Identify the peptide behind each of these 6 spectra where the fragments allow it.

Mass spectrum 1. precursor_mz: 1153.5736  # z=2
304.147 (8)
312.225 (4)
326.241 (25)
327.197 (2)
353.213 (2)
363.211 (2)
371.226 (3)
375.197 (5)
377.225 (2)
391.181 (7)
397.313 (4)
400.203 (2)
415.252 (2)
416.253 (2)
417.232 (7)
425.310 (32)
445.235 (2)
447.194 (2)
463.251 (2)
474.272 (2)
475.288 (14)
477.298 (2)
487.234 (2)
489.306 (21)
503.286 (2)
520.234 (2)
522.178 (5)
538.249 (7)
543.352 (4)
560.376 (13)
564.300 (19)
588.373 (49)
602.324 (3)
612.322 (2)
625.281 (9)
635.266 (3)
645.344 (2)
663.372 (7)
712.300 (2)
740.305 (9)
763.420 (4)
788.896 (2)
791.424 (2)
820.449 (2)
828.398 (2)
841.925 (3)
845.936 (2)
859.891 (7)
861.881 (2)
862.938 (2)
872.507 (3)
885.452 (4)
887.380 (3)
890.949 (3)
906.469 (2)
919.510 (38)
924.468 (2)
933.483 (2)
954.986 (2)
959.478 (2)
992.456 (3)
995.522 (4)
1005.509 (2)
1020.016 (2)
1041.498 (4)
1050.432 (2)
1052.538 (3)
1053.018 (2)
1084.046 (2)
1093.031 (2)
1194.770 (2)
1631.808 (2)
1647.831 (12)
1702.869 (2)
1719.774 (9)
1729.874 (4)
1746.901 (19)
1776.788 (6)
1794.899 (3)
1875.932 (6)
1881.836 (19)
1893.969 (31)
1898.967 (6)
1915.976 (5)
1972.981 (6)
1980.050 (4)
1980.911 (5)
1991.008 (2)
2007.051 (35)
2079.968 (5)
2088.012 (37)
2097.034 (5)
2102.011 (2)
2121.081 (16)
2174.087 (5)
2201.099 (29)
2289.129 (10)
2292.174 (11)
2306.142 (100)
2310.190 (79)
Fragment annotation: 391.181 [y4], 538.249 [y5 +F], 625.281 [y6 +S], 740.305 [y7 +D], 887.380 [y8 +F], 1050.432 [y9 +Y], 859.891 [y14++], 1881.836 [y15 +Y], 1980.911 [y16 +V], 2079.968 [y17 +V], 326.241 [b3 +LLV], 425.310 [b4 +V], 588.373 [b5 +Y], 1915.976 [b15], 1972.981 [b16 +G], 2088.012 [b17 +D], 2201.099 [b18 +L], 520.234 [y5-H2O], 397.313 [a4], 560.376 [a5], 2306.142 [precursor], 312.225 [int. LVV], 475.288 [int. LVVY]
Top hit: LLVVYPWTQRYFDSFGDLS (firm, 99%)

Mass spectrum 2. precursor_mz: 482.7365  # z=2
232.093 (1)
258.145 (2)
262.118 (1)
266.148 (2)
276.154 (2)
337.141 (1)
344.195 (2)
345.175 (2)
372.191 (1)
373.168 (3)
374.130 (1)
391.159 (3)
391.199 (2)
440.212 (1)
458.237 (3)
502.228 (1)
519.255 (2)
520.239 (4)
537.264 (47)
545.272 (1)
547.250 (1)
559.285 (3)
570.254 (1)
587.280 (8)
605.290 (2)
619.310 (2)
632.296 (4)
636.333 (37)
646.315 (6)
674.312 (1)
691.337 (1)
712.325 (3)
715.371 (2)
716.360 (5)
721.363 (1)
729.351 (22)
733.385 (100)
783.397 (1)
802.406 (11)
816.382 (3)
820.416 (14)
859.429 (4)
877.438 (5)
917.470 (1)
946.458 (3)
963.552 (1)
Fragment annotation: 276.154 [y2 +EK], 537.264 [y4 +FN], 636.333 [y5 +V], 733.385 [y6 +P], 820.416 [y7 +S], 877.438 [y8 +G], 232.093 [b3 +SGS], 258.145 [y2-H2O], 373.168 [y3-NH3], 519.255 [y4-H2O], 520.239 [y4-NH3], 619.310 [y5-NH3], 715.371 [y6-H2O], 716.360 [y6-NH3], 802.406 [y7-H2O], 859.429 [y8-H2O], 262.118 [int. FN], 344.195 [int. PVF], 391.159 [int. FNE], 458.237 [int. PVFN], 587.280 [int. PVFNE]
Top hit: SGSPVFNEK (firm, 99%)

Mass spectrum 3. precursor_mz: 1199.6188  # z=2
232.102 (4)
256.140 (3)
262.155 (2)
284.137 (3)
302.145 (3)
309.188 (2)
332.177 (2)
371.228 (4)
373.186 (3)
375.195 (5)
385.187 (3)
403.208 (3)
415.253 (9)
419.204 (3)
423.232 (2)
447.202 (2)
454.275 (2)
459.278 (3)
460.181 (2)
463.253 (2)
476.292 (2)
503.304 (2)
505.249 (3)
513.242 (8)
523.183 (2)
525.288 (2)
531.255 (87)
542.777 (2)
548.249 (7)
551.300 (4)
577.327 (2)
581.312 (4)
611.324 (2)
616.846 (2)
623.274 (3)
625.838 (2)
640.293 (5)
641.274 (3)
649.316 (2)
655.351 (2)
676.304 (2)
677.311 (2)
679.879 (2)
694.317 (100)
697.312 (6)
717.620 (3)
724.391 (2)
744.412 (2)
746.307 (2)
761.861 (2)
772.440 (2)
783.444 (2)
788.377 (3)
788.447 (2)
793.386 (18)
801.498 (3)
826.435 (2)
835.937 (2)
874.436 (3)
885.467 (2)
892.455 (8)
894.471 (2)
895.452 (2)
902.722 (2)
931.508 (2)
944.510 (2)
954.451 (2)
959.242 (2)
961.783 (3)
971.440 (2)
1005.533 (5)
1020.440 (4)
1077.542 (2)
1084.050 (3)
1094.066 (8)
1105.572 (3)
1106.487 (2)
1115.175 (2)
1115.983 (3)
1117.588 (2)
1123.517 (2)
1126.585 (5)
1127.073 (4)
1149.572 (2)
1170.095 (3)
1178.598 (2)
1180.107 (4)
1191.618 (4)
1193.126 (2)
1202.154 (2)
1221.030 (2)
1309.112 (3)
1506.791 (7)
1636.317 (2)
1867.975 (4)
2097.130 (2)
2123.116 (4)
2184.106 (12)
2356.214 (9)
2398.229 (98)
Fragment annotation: 531.255 [y4], 694.317 [y5 +Y], 793.386 [y6 +V], 892.455 [y7 +V], 1005.533 [y8 +L], 640.293 [b6], 697.312 [b7 +G], 1506.791 [b15], 1867.975 [b18 +VVY], 1126.585 [b21++ +PWT], 513.242 [y4-H2O], 676.304 [y5-H2O], 874.436 [y7-H2O], 1084.050 [y20-H2O++], 1117.588 [b21-H2O++], 2398.229 [precursor], 284.137 [int. PW], 385.187 [int. PWT], 447.202 [int. YPW], 548.249 [int. YPWT]
Top hit: VNPDDVGGEALGRLLVVYPWTQ (good, 90%)

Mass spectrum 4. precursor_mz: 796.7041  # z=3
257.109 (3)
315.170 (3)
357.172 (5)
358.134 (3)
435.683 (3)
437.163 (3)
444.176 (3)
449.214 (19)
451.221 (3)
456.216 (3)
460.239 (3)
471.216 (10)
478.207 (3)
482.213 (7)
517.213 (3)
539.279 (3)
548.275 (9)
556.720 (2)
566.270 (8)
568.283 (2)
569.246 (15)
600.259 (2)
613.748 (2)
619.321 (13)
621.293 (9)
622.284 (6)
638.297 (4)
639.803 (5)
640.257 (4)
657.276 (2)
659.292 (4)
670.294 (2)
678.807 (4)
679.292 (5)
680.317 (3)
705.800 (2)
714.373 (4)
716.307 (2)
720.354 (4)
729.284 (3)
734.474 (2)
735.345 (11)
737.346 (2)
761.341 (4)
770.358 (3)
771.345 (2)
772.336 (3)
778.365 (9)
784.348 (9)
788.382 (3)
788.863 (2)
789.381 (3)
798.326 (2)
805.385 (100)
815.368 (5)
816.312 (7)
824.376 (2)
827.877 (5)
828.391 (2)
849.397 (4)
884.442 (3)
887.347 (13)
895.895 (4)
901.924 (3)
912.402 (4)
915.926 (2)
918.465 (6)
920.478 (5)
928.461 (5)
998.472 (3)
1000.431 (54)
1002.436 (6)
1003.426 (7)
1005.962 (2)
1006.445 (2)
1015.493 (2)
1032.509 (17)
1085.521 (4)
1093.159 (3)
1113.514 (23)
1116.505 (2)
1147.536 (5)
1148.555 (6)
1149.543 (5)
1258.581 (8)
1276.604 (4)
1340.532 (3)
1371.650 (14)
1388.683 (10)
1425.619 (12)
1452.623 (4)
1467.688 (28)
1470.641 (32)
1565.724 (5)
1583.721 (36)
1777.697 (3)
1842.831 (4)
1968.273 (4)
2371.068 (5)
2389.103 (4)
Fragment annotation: nothing assigned
Top hit: unidentified

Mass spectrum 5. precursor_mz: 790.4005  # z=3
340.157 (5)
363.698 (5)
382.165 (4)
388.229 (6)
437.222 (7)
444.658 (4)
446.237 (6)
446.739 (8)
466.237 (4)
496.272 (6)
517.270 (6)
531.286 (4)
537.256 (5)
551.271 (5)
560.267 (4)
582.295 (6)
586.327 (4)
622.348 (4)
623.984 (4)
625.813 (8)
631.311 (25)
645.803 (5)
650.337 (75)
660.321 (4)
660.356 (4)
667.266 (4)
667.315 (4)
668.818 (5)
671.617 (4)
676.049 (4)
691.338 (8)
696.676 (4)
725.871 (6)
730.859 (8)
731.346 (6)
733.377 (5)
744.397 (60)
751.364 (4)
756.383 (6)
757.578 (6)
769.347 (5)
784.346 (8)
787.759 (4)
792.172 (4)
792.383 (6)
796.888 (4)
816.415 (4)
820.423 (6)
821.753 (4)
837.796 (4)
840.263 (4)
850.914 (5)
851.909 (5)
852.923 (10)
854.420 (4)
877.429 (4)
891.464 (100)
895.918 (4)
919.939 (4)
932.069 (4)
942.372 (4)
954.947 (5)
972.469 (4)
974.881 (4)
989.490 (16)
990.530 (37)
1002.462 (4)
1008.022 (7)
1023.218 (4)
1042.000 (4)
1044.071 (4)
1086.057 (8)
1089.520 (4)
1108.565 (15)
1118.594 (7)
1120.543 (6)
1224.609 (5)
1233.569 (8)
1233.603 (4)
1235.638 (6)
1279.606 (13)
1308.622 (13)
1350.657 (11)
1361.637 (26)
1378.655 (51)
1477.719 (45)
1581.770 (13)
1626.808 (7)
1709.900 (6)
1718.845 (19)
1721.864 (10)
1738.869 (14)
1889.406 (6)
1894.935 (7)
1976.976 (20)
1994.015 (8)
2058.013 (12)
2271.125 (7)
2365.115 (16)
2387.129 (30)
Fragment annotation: 388.229 [y3 +NVR], 517.270 [y4 +E], 631.311 [y5 +N], 744.397 [y6 +I], 891.464 [y7 +F], 446.237 [y7++], 990.530 [y8 +V], 531.286 [y9++ +A], 1118.594 [y10 +G], 437.222 [b3 +IHW], 551.271 [b5 +GG], 650.337 [b6 +V], 1308.622 [b12], 1738.869 [b16], 363.698 [y6-H2O++], 851.909 [y15-NH3++], 972.469 [b9-H2O], 560.267 [b10-H2O++], 1233.569 [b11-H2O], 645.803 [b12-H2O++], 1361.637 [b13-H2O], 730.859 [b14-H2O++], 731.346 [b14-NH3++], 1089.520 [b20-NH3++]
Top hit: IHWGGVPNEFNGAVFINENVR (good, 90%)

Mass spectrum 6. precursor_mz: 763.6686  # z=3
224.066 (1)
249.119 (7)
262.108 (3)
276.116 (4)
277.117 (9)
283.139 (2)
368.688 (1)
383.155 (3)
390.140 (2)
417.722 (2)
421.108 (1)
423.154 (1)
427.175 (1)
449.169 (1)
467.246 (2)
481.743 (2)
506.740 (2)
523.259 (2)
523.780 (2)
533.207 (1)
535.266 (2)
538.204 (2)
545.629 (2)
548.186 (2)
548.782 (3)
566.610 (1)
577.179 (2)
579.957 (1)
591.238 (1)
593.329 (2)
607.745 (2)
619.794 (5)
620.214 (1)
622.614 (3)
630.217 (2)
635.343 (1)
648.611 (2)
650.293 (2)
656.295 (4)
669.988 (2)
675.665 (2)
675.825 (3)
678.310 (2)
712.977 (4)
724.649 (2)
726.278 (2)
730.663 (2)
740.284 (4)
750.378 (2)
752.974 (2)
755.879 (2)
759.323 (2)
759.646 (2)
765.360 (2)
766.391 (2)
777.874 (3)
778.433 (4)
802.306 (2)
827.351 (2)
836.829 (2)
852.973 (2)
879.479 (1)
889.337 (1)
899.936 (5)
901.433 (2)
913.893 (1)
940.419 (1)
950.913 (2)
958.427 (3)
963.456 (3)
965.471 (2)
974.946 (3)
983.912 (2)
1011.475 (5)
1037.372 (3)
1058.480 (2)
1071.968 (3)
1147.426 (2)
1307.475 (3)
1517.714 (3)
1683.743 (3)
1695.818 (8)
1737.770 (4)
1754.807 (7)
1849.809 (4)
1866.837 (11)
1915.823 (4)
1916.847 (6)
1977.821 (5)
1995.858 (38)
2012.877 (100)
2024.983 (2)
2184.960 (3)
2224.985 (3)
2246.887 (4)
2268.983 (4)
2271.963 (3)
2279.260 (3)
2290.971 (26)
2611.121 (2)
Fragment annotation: nothing assigned
Top hit: not identified

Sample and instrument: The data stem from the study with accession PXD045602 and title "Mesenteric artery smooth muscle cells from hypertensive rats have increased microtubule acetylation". Sample source (organism): Rattus norvegicus. For digestion, trypsin was used. Instrument = timsTOF Pro. Where isotope peaks gave a fragment's charge, it was converted to its singly charged m/z.